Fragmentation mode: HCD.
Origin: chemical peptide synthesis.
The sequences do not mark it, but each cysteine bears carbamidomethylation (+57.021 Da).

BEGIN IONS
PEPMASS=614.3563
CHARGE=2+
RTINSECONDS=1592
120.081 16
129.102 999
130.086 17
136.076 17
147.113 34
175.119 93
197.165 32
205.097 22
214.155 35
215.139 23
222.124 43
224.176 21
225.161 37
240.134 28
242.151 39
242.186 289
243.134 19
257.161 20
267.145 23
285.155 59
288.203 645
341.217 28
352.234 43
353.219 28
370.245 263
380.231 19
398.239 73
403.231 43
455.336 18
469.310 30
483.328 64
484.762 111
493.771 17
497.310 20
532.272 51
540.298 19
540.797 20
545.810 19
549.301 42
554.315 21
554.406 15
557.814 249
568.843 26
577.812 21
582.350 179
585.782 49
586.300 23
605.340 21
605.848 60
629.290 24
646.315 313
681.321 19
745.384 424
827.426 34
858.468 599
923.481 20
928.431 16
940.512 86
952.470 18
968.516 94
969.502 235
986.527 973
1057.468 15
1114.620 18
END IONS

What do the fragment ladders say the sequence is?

Since the precursor at m/z 614.3563 has charge 2+, its neutral mass is 1226.698 Da.

Here is the y series, read from the C-terminus and starting from water plus a proton (19.018):
y1 175.119: +156.101 = R
y2 288.203: +113.084 = L/I
y3 403.231: +115.028 = D
y4 532.272: +129.041 = E
y5 646.315: +114.043 = N
y6 745.384: +99.069 = V
y7 858.468: +113.084 = L/I
y8 986.527: +128.059 = Q
y9 1114.620: +128.093 = K
Mass difference, last y ion to MH+: 113.09 = L/I

b-ion series, N-terminus onward, starting at 1.007 (a proton):
b2 242.186: +241.179 = tentatively K + L/I, order unknown
b3 370.245: +128.059 = Q
b4 483.328: +113.083 = L/I
b 940.512: +457.184 = unidentified residues
Last b -> MH+ - H2O (whole peptide): 269.18 = tentatively L/I + R, order unknown

Match: LKQLVNEDLR, calculated mass 1226.698 Da. These steps cannot tell L from I.

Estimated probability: 0.99
Fragment matches:
y1: 175.119
y2: 288.203
y3: 403.231
y4: 532.272
y5: 646.315
y6: 745.384
y7: 858.468
y8: 986.527
y8++: 493.771
y9: 1114.620
y9++: 557.814
b2: 242.186
b3: 370.245
b4: 483.328
b8: 940.512
y5-NH3: 629.290
y8-H2O: 968.516
y8-NH3: 969.502
y8-H2O++: 484.762
y9-NH3++: 549.301
b2-H2O: 224.176
b2-NH3: 225.161
b3-H2O: 352.234
b3-NH3: 353.219
b8-NH3: 923.481
a4: 455.336
precursor-NH3++: 605.848
internal-QL-CO: 214.155
internal-QL: 242.151
internal-KQ: 257.161
internal-QLV: 341.217
internal-KQLV: 469.310